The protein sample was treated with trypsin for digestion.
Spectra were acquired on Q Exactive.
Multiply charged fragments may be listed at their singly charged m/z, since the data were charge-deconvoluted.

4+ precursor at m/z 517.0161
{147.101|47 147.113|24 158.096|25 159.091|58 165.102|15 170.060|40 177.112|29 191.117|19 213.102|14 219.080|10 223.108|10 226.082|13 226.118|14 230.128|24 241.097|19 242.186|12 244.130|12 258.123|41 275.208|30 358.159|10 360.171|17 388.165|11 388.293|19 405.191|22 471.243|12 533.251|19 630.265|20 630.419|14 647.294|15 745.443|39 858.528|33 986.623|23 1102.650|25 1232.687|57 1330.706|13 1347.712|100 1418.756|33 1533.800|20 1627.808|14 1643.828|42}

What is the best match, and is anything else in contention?
1. WAFQNADMDKIDELLKK, probability 99%

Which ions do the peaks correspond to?
147.11 -> y1; 159.09 -> immonium W; 230.13 -> a2; 242.19 -> int(KI); 244.13 -> int(DK); 258.12 -> b2; 275.21 -> y2; 358.16 -> int(IDE); 388.29 -> y3; 405.19 -> b3; 471.24 -> int(IDEL); 533.25 -> b4; 630.27 -> b5-NH3; 630.42 -> y5; 647.29 -> b5; 745.44 -> y6; 858.53 -> y7; 986.62 -> y8; 1232.69 -> y10; 1347.71 -> y11; 1418.76 -> y12; 1643.83 -> y14-NH3

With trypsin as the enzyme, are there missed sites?
The enzyme failed to cut after K10 and K16, giving a count of 2.